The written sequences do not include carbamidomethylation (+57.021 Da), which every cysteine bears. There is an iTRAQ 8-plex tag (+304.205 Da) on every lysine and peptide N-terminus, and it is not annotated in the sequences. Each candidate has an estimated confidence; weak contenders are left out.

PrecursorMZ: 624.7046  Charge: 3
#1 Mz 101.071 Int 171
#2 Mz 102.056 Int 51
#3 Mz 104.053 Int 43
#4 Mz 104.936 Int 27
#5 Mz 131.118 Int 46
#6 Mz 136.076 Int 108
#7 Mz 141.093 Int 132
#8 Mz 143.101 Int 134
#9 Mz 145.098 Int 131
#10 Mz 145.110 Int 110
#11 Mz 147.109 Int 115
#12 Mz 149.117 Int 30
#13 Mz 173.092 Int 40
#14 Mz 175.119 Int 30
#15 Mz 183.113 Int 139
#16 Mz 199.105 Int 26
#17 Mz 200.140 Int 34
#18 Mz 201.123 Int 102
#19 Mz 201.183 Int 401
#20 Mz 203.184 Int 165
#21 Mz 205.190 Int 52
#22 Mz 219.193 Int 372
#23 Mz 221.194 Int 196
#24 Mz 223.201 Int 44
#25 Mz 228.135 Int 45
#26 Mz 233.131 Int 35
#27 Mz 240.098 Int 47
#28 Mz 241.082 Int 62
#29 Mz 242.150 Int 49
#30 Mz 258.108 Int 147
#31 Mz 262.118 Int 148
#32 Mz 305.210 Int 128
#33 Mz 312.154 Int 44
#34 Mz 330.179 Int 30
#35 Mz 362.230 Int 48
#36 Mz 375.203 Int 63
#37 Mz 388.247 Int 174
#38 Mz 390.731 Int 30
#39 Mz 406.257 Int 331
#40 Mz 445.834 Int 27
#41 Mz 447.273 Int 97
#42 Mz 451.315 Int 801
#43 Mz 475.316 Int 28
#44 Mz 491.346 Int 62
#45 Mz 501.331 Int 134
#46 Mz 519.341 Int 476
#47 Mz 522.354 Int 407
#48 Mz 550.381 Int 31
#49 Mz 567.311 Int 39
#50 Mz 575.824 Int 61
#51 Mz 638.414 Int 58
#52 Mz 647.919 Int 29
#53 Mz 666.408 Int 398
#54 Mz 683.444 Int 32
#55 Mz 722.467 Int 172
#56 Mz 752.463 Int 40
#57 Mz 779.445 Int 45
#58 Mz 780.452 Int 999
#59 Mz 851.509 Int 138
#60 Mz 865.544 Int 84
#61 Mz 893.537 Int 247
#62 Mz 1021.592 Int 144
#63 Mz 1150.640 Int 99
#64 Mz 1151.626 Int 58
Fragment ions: 451.315 y1 +K; 522.354 y2 +A; 722.467 y4 +VT; 851.509 y5 +E; 406.257 b1 +T; 519.341 b2 +L; 666.408 b3 +F; 780.452 b4 +N; 893.537 b5 +L; 1021.592 b6 +Q; 1150.640 b7 +E; 501.331 b2-H2O; 491.346 a2; 638.414 a3; 865.544 a5; 145.098 internal TA-CO; 173.092 internal TA; 183.113 internal VT-H2O; 200.140 internal NL-CO; 201.123 internal VT; 228.135 internal NL; 240.098 internal QE-H2O; 242.150 internal LQ; 258.108 internal QE; 262.118 internal FN; 375.203 internal LFN; 101.071 imm Q; 102.056 imm E; 305.210 cleaved tag
Proposed peptide: TLFNLQEVTAK (firm)
Modified residues: only the fixed ones
Chemical formula: C71[13C]14H142N20[15N]2O24
Explained intensity: 67%
Bonds covered: 9 of 10
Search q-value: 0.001
Protein match: 4-hydroxy-3-methylbut-2-en-1-yl diphosphate synthase (PCOR1329_LOCUS75189, A0ABN9XET0)
Position in protein: 500-510
Neutral mass: 1871.092 Da

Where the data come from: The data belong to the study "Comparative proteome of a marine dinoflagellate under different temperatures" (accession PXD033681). Species: Prorocentrum donghaiense. Experimental condition: material: cells; medium: K medium in filtered seawater (30 psu); itraq mix: 19, 22, 25 and 28 °C, two biological replicates each. Proteins were digested with trypsin. Instrument = Q Exactive; fragmentation = HCD.